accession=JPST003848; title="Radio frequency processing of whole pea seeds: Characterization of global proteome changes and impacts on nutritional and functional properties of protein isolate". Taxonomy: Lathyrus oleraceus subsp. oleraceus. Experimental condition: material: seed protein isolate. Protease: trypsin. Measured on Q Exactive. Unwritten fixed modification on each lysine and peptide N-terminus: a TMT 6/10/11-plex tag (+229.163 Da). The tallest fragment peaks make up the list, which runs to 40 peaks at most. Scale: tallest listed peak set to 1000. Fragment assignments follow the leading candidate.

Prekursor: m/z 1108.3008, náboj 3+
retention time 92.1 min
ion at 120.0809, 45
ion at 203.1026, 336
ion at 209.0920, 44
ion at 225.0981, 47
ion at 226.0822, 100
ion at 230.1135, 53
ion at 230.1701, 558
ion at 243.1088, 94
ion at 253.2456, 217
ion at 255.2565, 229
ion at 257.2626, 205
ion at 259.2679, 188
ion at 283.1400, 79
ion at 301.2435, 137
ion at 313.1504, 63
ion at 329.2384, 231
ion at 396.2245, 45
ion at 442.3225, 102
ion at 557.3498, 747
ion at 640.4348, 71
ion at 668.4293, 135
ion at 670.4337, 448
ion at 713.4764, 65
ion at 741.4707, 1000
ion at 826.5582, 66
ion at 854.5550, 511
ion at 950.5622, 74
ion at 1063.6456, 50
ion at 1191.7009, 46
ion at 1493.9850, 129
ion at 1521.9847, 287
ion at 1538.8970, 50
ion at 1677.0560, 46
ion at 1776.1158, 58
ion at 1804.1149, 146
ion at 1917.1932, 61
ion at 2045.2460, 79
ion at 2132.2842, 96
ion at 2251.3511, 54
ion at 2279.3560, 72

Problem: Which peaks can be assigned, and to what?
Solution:
y2 +PS: 203.10
b1 +V: 329.24
b2 +L: 442.32
b3 +D: 557.35
b4 +L: 670.43
b5 +A: 741.47
b6 +I: 854.56
b10: 1521.98
b13 +PGQ: 1804.11
b14 +L: 1917.19
b15 +Q: 2045.25
b16 +S: 2132.28
b17 +F: 2279.36
y3-H2O: 313.15
a1: 301.24
a5: 713.48
a6: 826.56
a10: 1493.99
a13: 1776.12
a17: 2251.35
int TQ: 230.11
int QN: 243.11
int PGQ: 283.14
int PGQL: 396.22
int PVNK: 668.43
imm(F): 120.08
intact tag: 230.17

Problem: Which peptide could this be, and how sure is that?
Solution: VLDLAIPVNKPGQLQSFLLSGTQNQPS - 0.99